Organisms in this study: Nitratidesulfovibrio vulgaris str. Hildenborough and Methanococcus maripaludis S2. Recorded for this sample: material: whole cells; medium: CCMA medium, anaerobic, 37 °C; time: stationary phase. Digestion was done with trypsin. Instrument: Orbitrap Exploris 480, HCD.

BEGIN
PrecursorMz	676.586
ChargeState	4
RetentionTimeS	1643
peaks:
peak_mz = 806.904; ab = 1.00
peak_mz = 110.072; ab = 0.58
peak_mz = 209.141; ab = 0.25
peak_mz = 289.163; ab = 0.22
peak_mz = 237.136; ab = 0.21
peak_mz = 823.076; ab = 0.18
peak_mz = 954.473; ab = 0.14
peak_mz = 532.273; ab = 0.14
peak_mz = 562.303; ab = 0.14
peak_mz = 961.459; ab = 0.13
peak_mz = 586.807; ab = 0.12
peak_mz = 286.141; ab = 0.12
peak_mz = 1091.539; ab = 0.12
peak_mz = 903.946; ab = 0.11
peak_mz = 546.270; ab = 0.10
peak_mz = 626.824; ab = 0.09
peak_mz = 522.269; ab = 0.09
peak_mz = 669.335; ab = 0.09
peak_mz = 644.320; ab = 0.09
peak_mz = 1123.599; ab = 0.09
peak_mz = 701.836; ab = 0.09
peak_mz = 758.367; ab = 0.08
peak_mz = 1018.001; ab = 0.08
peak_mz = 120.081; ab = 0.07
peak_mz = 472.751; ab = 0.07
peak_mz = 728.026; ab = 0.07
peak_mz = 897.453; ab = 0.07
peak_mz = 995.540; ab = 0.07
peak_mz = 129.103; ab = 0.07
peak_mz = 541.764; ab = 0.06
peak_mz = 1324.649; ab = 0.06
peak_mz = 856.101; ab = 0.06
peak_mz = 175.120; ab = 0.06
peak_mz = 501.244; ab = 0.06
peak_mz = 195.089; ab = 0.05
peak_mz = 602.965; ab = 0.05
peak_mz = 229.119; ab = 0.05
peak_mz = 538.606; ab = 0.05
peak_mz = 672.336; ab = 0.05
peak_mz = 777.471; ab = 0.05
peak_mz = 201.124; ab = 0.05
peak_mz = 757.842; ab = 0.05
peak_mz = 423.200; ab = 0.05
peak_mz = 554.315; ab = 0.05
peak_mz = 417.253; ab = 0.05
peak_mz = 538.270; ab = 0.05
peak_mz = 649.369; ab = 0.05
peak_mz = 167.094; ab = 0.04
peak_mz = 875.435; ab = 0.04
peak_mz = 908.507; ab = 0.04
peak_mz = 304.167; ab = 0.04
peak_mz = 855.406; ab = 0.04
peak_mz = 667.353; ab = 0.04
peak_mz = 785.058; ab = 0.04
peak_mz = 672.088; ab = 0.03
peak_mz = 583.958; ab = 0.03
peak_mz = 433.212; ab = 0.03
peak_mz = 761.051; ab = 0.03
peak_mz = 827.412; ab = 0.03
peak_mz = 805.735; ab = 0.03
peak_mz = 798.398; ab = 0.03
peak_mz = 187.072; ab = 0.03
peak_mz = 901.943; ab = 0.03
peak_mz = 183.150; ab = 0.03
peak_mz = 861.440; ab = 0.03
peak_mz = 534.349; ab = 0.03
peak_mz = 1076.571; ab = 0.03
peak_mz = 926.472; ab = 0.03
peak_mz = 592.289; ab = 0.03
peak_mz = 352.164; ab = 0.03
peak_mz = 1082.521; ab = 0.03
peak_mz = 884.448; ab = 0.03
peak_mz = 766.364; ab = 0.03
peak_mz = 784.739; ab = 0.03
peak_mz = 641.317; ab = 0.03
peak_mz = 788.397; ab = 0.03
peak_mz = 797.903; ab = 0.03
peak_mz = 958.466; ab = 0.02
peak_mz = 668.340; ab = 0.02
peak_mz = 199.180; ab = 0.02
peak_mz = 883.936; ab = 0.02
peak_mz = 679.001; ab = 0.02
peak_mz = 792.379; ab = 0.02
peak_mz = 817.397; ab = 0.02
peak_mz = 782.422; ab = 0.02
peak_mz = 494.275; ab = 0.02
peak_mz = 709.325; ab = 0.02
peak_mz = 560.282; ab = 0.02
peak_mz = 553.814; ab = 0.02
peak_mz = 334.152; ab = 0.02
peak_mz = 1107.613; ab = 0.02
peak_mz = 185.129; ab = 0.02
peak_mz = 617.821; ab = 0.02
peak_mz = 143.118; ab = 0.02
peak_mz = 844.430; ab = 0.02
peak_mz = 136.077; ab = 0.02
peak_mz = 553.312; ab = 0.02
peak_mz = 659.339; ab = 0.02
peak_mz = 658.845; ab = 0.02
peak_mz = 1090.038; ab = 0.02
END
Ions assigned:
| m/z | ion |
|---|---|
| 110.072 | H immonium |
| 120.081 | F immonium |
| 167.094 | internal GH-CO |
| 175.120 | y1 |
| 187.072 | internal DA |
| 195.089 | internal GH |
| 201.124 | internal LD-CO |
| 209.141 | a2 |
| 229.119 | internal LD |
| 237.136 | b2 |
| 286.141 | internal VDA |
| 289.163 | y3 |
| 334.152 | b3-H2O |
| 352.164 | b3 |
| 423.200 | b4 |
| 433.212 | internal DAVF |
| 472.751 | y9 2+ |
| 494.275 | a5 |
| 501.244 | y5 |
| 522.269 | b5 |
| 538.270 | y15 3+ |
| 538.606 | y15 3+ M+1 |
| 546.270 | b10 2+ |
| 583.958 | y16 3+ |
| 586.807 | y11 2+ |
| 602.965 | y17 3+ |
| 644.320 | y12 2+ |
| 669.335 | b6 |
| 672.088 | prec-H2O 4+ |
| 672.336 | prec-NH3 4+ |
| 679.001 | y19 3+ |
| 701.836 | y13 2+ |
| 728.026 | y20 3+ |
| 761.051 | y21 3+ |
| 766.364 | b14 2+ |
| 782.422 | b7 |
| 788.397 | y8 |
| 797.903 | y15-H2O 2+ |
| 798.398 | y15-NH3 2+ |
| 805.735 | b22 3+ |
| 806.904 | y15 2+ |
| 823.076 | y23 3+ |
| 856.101 | y24 3+ |
| 875.435 | y16 2+ |
| 897.453 | b8 |
| 903.946 | y17 2+ |
| 926.472 | a9 |
| 954.473 | b9 |
| 958.466 | b17 2+ |
| 961.459 | y18 2+ |
| 1018.001 | y19 2+ |
| 1082.521 | y20-H2O 2+ |
| 1091.539 | b10 |
Ranked matches:
* HVDAVFLDGHPIDDIDRTSVPDGGR, confident, 99%
Chemical formula: C116H179N35O40 | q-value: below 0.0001 | Source protein: Uncharacterized protein (DVU_1177, Q72CV6) | Protein positions: 70-94 | Taxon: Nitratidesulfovibrio vulgaris | Observed mass: 2702.315 Da